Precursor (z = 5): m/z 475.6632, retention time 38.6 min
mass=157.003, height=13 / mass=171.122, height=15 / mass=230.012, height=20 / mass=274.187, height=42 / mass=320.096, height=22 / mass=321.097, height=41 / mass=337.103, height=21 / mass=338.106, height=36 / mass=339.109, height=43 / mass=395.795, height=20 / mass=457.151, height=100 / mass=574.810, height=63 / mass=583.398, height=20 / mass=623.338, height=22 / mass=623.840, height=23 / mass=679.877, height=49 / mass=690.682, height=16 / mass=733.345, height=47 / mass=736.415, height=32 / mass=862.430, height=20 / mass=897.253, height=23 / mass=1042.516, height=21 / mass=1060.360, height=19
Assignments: y2 at 274.187 | b11^2+ at 574.810 | b12^2+ at 623.338 | b12^2+ isotope at 623.840 | b13^2+ at 679.877 | y6 at 733.345 | b14^2+ at 736.415
Possible identities:
  ADKGDRLHLAAPILAVSEQDVR (90%)
Formula: C102H172N32O33
Bond coverage: 6 of 21
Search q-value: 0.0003
Neutral mass: 2373.280 Da
Residues whose order the peaks leave open: A1-A11, A15-V16, S17-D20, V21-R22

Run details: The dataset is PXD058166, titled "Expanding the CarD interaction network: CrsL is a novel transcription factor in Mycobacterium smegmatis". Organism(s): Mycolicibacterium smegmatis. Conditions of this sample: material: cells; genotype: ApeB-FLAG; treatment: anhydrotetracycline induction; dose: 10 ng/mL anhydrotetracycline; time: exponential phase (6 h); medium: Middlebrook 7H9 with 0.2% glycerol and 0.05% Tween 80; extract: anti-FLAG immunoprecipitation eluate. The enzyme used for digestion was trypsin. Instrument and fragmentation method: Orbitrap Fusion Lumos, HCD.